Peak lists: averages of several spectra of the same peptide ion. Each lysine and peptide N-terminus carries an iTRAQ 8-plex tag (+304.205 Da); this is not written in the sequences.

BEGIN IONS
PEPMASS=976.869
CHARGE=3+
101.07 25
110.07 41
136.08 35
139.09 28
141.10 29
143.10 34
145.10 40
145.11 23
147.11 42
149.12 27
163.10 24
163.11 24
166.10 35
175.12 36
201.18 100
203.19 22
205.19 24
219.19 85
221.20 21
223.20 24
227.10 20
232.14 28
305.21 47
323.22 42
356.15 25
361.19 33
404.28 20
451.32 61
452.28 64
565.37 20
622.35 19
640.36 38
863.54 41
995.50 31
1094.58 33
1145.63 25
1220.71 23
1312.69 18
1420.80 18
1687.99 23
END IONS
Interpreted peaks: y1 at 175.12, y2 at 232.14, y3 at 361.19, y8 at 1220.71, y10 at 1420.80, y13 at 1687.99, b1 at 452.28, b3 at 640.36, b6 at 995.50, b7 at 1094.58, b3-H2O at 622.35, internal PEE at 356.15, imm(Q) at 101.07, intact tag at 305.21
Peptide candidates:
* FSTPEEVFGPLSIQALKDEGR, very strong
Modifications: only the fixed ones | Molecular formula: C118[13C]14H210N32[15N]2O40 | Bonds covered: 10 of 20 | Protein's organism: Escherichia coli | Order not fixed by the main ion series: S2-T3, P4-E6, G9-L11, S12-I13, Q14-D18

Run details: The sample material stems from Escherichia coli. Peptide fragmentation: HCD.